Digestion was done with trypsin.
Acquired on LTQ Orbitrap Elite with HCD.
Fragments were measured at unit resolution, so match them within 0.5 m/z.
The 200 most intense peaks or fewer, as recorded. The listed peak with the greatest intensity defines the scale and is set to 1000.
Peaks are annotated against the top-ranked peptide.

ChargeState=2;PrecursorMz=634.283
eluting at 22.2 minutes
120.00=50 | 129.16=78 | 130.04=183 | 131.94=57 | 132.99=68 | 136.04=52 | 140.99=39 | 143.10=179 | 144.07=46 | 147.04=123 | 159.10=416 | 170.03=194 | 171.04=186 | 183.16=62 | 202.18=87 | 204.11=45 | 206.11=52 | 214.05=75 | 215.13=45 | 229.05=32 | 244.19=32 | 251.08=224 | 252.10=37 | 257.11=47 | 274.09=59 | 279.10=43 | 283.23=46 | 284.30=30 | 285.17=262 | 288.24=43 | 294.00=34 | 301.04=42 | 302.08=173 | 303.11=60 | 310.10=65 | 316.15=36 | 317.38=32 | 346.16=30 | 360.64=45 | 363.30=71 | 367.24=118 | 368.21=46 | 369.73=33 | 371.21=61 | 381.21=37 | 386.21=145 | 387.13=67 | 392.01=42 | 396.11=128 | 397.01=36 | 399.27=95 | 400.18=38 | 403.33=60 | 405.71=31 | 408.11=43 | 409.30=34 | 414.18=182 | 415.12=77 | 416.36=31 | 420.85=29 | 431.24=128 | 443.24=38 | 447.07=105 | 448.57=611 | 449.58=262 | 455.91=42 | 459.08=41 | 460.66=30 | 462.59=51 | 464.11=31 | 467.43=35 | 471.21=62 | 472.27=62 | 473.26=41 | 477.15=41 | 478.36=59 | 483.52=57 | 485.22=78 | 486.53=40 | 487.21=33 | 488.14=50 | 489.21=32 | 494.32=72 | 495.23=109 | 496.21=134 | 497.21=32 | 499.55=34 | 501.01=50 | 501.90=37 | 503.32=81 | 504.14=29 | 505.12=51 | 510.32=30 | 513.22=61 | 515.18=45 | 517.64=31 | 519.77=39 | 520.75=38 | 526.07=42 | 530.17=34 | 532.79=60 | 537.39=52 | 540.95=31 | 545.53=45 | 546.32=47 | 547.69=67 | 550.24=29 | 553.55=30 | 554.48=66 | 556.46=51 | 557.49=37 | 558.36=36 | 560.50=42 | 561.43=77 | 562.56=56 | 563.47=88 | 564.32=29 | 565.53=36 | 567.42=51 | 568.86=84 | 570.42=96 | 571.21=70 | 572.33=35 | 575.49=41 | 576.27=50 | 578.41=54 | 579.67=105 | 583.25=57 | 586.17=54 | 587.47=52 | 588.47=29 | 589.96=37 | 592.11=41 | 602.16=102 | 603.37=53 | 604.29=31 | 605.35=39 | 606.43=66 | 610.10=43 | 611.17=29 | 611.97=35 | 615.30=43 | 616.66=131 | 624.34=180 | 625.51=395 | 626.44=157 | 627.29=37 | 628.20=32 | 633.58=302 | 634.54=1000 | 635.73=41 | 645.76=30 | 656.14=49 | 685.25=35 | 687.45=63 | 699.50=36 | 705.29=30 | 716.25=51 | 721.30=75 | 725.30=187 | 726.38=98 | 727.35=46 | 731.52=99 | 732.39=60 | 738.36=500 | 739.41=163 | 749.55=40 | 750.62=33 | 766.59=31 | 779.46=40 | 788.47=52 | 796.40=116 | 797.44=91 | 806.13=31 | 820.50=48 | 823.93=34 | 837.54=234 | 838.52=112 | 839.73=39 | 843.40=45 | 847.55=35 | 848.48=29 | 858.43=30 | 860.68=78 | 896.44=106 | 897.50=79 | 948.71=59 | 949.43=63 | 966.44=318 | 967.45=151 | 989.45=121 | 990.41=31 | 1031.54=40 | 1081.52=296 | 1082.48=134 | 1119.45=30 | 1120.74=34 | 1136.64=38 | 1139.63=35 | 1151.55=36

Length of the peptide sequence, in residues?
Its length is 11 residues.

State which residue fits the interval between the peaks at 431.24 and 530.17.
The step is 98.93; valine (V) has residue mass 99.07 and matches it.

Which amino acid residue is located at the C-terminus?
Lysine (K)

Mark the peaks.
{"147.04": "y1", "310.10": "y2", "367.24": "y3", "496.21": "y4", "567.42": "y5", "624.34": "y6", "738.36": "y7", "837.54": "y8", "966.44": "y9", "1081.52": "y10", "302.08": "b2", "431.24": "b3", "530.17": "b4", "129.16": "y1-H2O", "550.24": "y5-NH3", "721.30": "y7-NH3", "949.43": "y9-NH3", "274.09": "a2", "625.51": "parent-H2O++", "136.04": "Imm-Y", "497.21": "y4 M+1", "739.41": "y7 M+1", "838.52": "y8 M+1", "967.45": "y9 M+1", "1082.48": "y10 M+1"}

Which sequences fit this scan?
{"WDEVNGAEGYK": "99%"}

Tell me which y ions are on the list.
y1, y2, y3, y4, y5, y6, y7, y8, y9 and y10.